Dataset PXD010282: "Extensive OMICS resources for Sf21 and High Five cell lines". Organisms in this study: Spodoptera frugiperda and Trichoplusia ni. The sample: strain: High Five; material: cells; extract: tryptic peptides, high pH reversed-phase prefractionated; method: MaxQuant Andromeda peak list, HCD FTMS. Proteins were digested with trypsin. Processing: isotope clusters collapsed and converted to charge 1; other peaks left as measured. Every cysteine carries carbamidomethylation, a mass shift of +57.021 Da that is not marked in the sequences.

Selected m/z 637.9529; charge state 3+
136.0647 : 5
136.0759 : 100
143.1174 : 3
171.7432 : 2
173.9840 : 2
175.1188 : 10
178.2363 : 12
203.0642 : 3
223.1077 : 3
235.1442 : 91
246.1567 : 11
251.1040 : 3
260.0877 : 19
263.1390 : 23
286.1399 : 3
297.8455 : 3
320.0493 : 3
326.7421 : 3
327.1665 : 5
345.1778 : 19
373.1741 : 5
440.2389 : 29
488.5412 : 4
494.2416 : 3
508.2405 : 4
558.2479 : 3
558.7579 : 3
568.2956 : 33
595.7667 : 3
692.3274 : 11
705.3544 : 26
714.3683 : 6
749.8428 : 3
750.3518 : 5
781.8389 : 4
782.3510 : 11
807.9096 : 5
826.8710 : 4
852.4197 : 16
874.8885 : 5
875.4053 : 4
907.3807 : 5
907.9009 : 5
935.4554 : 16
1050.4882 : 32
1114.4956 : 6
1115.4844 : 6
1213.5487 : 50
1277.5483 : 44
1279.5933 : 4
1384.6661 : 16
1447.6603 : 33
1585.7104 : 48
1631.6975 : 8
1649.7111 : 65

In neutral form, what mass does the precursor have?
1910.837 Da, which is the difference m/z − 1.00728 multiplied by 3.

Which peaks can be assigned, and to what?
[(175.1188, "y1"), (246.1567, "y2"), (440.2389, "y4"), (568.2956, "y5"), (705.3544, "y6"), (852.4197, "y7"), (1114.4956, "y9"), (1277.5483, "y10"), (1447.6603, "y12"), (781.8389, "y13²⁺"), (1649.7111, "y14"), (263.1390, "b2"), (935.4554, "y8-CH4SO"), (1050.4882, "y9-CH4SO"), (1213.5487, "y10-CH4SO"), (749.8428, "y13-CH4SO²⁺"), (1585.7104, "y14-CH4SO"), (1631.6975, "y14-H2O"), (235.1442, "a2"), (203.0642, "internal SD"), (223.1077, "internal YS-CO"), (251.1040, "internal YS"), (260.0877, "internal SDG"), (286.1399, "internal DGI"), (373.1741, "internal SDGI"), (136.0759, "imm. Y")]

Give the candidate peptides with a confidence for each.
VYSDGIYDM(ox)FHQGHAR
Probability correct: 99%

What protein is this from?
choline-phosphate cytidylyltransferase (LOC118262810, A0A9R0EX32, Spodoptera frugiperda), residues 89 to 104; number of other genes with the same peptide: 2.